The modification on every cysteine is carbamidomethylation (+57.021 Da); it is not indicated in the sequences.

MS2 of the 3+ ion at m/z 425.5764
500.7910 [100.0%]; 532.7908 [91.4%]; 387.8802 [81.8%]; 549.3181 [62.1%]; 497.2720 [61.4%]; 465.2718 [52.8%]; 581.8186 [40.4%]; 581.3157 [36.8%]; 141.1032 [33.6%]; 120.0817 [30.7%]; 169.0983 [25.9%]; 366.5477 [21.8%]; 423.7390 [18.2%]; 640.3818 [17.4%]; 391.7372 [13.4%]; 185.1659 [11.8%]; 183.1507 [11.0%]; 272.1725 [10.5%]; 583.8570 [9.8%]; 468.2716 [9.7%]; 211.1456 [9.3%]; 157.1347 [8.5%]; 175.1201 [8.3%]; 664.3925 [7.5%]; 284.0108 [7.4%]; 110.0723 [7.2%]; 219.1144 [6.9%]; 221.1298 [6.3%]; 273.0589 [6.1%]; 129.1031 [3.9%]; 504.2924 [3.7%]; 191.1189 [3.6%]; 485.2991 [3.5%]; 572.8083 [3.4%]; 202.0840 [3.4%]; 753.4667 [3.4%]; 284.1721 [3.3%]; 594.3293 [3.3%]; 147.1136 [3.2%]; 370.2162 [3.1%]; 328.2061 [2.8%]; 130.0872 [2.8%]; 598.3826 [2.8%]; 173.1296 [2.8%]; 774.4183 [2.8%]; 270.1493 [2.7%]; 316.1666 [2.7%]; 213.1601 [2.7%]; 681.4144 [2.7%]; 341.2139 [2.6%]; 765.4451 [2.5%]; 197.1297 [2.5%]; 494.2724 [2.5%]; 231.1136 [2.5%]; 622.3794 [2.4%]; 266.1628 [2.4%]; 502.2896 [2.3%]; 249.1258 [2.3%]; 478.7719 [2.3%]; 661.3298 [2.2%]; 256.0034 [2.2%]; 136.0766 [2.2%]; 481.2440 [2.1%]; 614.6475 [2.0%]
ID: LPAFTM[+15.9949]LGRPR
Assignment confidence: 99%
Runners-up: none in contention
PTMs: oxidation on M6
Molecular formula: C57H95N17O14S
Precursor error: +8.5 ppm
Bonds covered: 8 of 10
Protein's organism: Homo sapiens
Observed mass: 1273.707 Da
Fragment annotation: {"y9-CH4SO^2": 500.79, "y9^2": 532.79, "y10^3": 387.88, "y10-CH4SO^2": 549.32, "y8^2": 497.27, "y8-CH4SO^2": 465.27, "y10^2+i": 581.82, "y10^2": 581.32, "imm(F)": 120.08, "y7^2": 423.74, "y7-CH4SO^2": 391.74, "a2": 183.15, "y2": 272.17, "y4-NH3": 468.27, "b2": 211.15, "y1": 175.12, "y4": 485.30, "y10-NH3^2": 572.81, "y5": 598.38, "internal PAF": 316.17}

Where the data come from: Sample from Homo sapiens. Protein cleavage by trypsin. Fragmented by HCD.